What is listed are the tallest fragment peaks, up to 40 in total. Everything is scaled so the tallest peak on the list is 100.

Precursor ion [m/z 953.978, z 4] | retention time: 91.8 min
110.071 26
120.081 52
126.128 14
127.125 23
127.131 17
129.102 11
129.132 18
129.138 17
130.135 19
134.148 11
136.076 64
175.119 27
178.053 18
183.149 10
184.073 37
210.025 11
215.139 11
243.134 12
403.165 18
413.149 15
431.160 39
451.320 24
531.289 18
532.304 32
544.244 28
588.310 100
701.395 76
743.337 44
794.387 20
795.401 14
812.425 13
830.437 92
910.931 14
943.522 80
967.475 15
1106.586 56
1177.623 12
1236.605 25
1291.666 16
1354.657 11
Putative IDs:
1. C[Pyro-carbamidomethyl]SSILLHGKEQPLDEELKDAFQNAYLELGGLGER (35%)
Measured neutral mass: 3811.883 Da
Marked peaks:
110.071 26 imm(H)
120.081 52 imm(F)
126.128 14 unassigned
127.125 23 unassigned
127.131 17 unassigned
129.102 11 unassigned
129.132 18 unassigned
129.138 17 unassigned
130.135 19 unassigned
134.148 11 unassigned
136.076 64 imm(Y)
175.119 27 y1
178.053 18 unassigned
183.149 10 unassigned
184.073 37 unassigned
210.025 11 unassigned
215.139 11 internal-EL-28
243.134 12 internal-EL
403.165 18 a4
413.149 15 b4-18
431.160 39 b4
451.320 24 unassigned
531.289 18 y5
532.304 32 unassigned
544.244 28 b5
588.310 100 y6
701.395 76 y7
743.337 44 unassigned
794.387 20 b7
795.401 14 unassigned
812.425 13 y8-18
830.437 92 y8
910.931 14 unassigned
943.522 80 y9
967.475 15 unassigned
1106.586 56 y10
1177.623 12 y11
1236.605 25 b11
1291.666 16 y12
1354.657 11 unassigned

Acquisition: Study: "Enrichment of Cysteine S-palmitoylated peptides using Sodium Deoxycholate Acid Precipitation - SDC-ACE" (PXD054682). Organisms in this study: Acyrthosiphon pisum and Mus musculus. Conditions of this sample: material: tissue membrane protein fraction (pooled TMT mix of six tissues); tmt channels: kidney, heart, brain, liver, brown adipose tissue, white adipose tissue (2 replicates each), tissue mixture; extract: SDC-ACE enriched de-palmitoylated peptides; method: TMTpro labelling, high pH RP fractionation, Orbitrap Exploris 480, HCD; fraction: high pH fraction 03. Cleavage enzyme: trypsin. The fragmentation method was HCD.